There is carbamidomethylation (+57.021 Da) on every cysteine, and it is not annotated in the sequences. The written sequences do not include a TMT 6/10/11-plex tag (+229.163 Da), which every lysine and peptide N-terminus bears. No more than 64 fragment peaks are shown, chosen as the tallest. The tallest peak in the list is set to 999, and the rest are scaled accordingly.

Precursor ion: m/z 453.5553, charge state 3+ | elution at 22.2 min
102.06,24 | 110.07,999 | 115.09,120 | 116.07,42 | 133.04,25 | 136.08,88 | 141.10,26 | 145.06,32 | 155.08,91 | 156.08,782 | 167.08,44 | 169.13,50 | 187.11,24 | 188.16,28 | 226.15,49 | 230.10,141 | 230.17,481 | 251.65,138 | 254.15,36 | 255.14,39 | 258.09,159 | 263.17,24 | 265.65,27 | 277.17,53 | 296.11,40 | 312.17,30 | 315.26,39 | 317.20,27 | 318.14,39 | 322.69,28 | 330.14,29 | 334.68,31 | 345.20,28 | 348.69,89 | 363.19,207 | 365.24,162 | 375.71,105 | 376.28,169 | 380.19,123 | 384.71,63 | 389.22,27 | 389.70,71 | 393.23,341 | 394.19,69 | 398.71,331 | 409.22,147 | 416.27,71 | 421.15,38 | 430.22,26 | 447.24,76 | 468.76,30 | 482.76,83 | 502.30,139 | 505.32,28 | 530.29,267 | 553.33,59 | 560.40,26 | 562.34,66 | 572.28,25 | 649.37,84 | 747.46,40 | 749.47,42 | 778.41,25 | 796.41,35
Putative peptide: YHPCYPGVH (high, 99%)
Elemental formula: C60[13C]4H88N15[15N]O15S
Precursor error: +0.0 ppm
Intensity explained: 60%
Bond coverage: 7 of 8
Organism: Homo sapiens
Measured neutral mass: 1357.644 Da
Order not shown by the fragments: P3-C4
Fragment annotation: 156.08 y1+, 255.14 y2+, 312.17 y3+, 409.22 y4+, 572.28 y5+, 393.23 b1+, 530.29 b2+, 265.65 b2++, 394.19 b4++, 365.24 a1+, 502.30 a2+, 155.08 internal PG, 230.10 internal PC-CO, 254.15 internal PGV, 258.09 internal PC, 318.14 internal YPG, 421.15 internal PCY, 110.07 imm(H), 133.04 imm(C(cam)), 136.08 imm(Y), 230.17 intact tag

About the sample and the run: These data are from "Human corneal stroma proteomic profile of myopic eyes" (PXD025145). The analysed material came from Homo sapiens. Sample details: run type: fraction series; material: corneal stroma tissue (surgical lenticule); clinical group: myopia; tmt channels: low myopia (3 pools) and high myopia (3 pools); fraction: fraction 5. Peptides were produced with trypsin as the protease. How were the spectra acquired? On Q Exactive, using HCD.